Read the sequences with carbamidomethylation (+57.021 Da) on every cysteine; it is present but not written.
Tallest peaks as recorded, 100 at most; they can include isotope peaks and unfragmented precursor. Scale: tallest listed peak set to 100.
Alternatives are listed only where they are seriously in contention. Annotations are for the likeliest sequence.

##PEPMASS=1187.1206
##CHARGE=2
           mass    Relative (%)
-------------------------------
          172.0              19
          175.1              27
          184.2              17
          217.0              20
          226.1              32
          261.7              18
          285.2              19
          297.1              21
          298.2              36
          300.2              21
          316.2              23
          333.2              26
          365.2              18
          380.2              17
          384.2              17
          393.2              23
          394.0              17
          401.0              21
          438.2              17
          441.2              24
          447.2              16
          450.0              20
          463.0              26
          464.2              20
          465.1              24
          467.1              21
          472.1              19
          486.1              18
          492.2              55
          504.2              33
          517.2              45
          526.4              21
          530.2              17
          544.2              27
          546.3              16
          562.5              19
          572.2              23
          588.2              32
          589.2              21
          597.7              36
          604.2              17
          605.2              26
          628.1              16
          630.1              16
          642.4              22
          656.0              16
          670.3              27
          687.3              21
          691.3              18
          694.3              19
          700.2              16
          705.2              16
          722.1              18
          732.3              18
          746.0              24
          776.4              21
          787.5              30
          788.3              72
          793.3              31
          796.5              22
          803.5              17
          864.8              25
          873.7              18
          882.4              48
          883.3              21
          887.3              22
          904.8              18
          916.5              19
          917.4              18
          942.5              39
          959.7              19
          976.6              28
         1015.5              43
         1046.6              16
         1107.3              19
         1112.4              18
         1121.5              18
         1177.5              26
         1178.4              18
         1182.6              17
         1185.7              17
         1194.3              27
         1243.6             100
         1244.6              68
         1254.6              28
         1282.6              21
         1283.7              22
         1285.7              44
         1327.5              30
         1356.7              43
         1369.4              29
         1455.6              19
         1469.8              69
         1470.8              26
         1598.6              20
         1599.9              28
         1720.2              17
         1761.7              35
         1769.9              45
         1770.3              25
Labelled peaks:
175.1 → y1 +R
333.2 → y3 +SA
517.2 → y5 +IA
787.5 → y8 +QAA
916.5 → y9 +E
1015.5 → y10 +V
1243.6 → y12 +EV
1356.7 → y13 +I
1469.8 → y14 +I
393.2 → b3 +M[+31.9898]DN
492.2 → b4 +V
605.2 → b5 +I
887.3 → b8-NH3
365.2 → a3
588.2 → b5-NH3 or y6
1244.6 → y12 13C
1470.8 → y14 13C
Peptide: M[+31.9898]DNVIGLEIIEVVEQAAIASAR 0.85
Mods: dioxidation on M1 | Share of listed intensity explained: 26% | Cleavages seen: 12 of 21 | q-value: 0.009 | Residues the ladder does not order: M1-N3, G6-E8, E11-V12, Q15-A17, I18-A19, S20-A21

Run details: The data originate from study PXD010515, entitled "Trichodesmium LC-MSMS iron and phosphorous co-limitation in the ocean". Taxon: Trichodesmium erythraeum IMS101. Sample details: strain: IMS101. Peptides were produced with trypsin as the protease. Note that the instrument was Orbitrap Fusion. Fragments were measured at unit resolution, so match them within 0.5 m/z.